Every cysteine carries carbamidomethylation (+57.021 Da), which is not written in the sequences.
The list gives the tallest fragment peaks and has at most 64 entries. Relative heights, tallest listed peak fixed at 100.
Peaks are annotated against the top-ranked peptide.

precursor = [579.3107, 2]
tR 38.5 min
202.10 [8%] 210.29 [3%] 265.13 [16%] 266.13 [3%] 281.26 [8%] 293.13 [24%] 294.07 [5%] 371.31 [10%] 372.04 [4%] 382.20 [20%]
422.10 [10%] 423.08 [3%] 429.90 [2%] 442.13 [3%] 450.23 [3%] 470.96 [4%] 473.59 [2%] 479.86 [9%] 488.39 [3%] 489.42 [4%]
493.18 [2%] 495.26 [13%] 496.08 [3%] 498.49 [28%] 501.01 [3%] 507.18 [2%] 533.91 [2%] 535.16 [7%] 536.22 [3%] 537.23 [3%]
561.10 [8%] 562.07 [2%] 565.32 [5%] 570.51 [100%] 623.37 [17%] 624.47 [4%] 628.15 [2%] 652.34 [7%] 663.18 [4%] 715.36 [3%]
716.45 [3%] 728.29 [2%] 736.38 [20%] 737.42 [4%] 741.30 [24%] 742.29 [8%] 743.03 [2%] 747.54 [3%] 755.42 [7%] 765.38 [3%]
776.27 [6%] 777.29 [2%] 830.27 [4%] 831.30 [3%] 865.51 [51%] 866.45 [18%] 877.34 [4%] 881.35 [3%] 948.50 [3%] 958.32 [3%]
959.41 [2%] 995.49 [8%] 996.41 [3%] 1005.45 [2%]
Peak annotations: 281.26 is y3 +AGK[Label:13C(6)], 382.20 is y4 +T, 495.26 is y5 +I, 623.37 is y6 +Q, 736.38 is y7 +L, 865.51 is y8 +E, 293.13 is b2 +YE, 422.10 is b3 +E, 535.16 is b4 +L, 663.18 is b5 +Q, 776.27 is b6 +I, 877.34 is b7 +T, 948.50 is b8 +A, 1005.45 is b9 +G, 265.13 is a2, 507.18 is a4, 570.51 is p-H2O^2, 423.08 is b3+i, 496.08 is y5+i, 536.22 is b4+i, 624.47 is y6+i, 737.42 is y7+i, 777.29 is b6+i, 866.45 is y8+i
Proposed sequence: YEELQITAGK[Label:13C(6)] (99%)
Formula: C45[13C]6H82N12O18; Error: -0.2 ppm; Matched intensity: 62%; Bond coverage: 8 of 9; Species: Mus musculus; Precursor neutral mass: 1156.607 Da; Residues whose order the peaks leave open: Y1-E2

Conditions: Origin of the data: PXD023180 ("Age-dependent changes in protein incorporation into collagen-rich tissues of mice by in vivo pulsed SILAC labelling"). The sample originates from Mus musculus. The sample: treatment: pulsed SILAC heavy lysine diet. The proteins underwent trypsin digestion. Fragmentation used: CID. MS2 resolution: low (0.5 m/z tolerance).